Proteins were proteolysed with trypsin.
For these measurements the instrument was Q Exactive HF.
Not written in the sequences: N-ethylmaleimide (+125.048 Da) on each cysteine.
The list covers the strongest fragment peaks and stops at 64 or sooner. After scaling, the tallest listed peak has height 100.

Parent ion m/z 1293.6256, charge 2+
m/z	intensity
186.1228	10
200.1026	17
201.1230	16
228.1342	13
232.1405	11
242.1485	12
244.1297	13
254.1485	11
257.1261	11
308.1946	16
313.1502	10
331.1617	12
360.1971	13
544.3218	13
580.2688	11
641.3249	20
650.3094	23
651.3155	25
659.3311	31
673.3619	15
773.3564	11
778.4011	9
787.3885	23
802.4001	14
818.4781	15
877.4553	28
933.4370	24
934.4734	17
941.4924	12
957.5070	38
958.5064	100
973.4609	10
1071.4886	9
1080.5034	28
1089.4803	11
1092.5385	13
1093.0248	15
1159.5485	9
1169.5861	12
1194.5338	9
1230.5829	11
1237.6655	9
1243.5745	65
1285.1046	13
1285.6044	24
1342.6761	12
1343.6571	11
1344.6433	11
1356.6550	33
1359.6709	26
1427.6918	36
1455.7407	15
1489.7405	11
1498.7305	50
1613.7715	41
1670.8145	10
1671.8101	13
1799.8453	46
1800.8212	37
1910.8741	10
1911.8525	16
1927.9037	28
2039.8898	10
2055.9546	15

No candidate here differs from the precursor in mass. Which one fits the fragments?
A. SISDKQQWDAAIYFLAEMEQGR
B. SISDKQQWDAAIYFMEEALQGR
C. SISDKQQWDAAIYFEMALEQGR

B, namely SISDKQQWDAAIYFMEEALQGR. b and y ions matched: 20 for A, 23 for B and 21 for C.

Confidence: fairly high
Peak annotations:
b2: 201.12
y2: 232.14
internal LQ: 242.15
internal DK: 244.13
internal QQ: 257.13
internal SDK-18: 313.15
internal SDK: 331.16
y3: 360.20
y5: 544.32
b6-18: 641.32
b6: 659.33
y6: 673.36
b7: 787.39
y7: 802.40
y8: 933.44
b8: 973.46
b9-17: 1071.49
y9: 1080.50
y18(2+): 1092.54
b10: 1159.55
b11: 1230.58
y10: 1243.57
prec-17(2+): 1285.10
prec-17(2+) isotope: 1285.60
b12: 1343.66
y11: 1356.66
y12: 1427.69
y13: 1498.73
y14: 1613.77
y15: 1799.85
y16-17: 1910.87
y16: 1927.90
y17: 2055.95